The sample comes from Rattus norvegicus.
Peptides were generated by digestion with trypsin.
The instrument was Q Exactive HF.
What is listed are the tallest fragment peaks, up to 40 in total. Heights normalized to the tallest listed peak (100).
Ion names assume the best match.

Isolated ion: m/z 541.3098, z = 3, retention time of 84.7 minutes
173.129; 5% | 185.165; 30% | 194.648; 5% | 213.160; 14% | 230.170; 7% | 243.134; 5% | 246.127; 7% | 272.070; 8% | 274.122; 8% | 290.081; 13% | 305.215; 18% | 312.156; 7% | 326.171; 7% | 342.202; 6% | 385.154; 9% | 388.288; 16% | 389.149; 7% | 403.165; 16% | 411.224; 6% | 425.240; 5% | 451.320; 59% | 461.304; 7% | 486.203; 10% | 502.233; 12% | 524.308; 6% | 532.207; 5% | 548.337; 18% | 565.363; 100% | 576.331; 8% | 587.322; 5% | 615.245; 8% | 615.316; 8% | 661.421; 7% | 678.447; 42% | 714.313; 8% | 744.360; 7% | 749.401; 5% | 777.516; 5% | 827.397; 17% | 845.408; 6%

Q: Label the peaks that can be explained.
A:
m/z 451.320: y1
m/z 565.363: y2
m/z 678.447: y3
m/z 777.516: y4
m/z 213.160: b2
m/z 342.202: b3
m/z 502.233: b4
m/z 615.316: b5
m/z 744.360: b6
m/z 845.408: b7
m/z 548.337: y2-17
m/z 661.421: y3-17
m/z 827.397: b7-18
m/z 185.165: a2
m/z 587.322: a5
m/z 243.134: internal LE
m/z 246.127: internal C(+57.02)L-28
m/z 272.070: internal EC(+57.02)-18
m/z 274.122: internal C(+57.02)L
m/z 290.081: internal EC(+57.02)
m/z 385.154: internal EC(+57.02)L-18
m/z 389.149: internal VEC(+57.02)
m/z 403.165: internal EC(+57.02)L
m/z 532.207: internal EC(+57.02)LE
m/z 305.215: intact tag

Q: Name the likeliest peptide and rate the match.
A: LVEC(+57.02)LETVLNK(+304.21)
Match confidence: 99%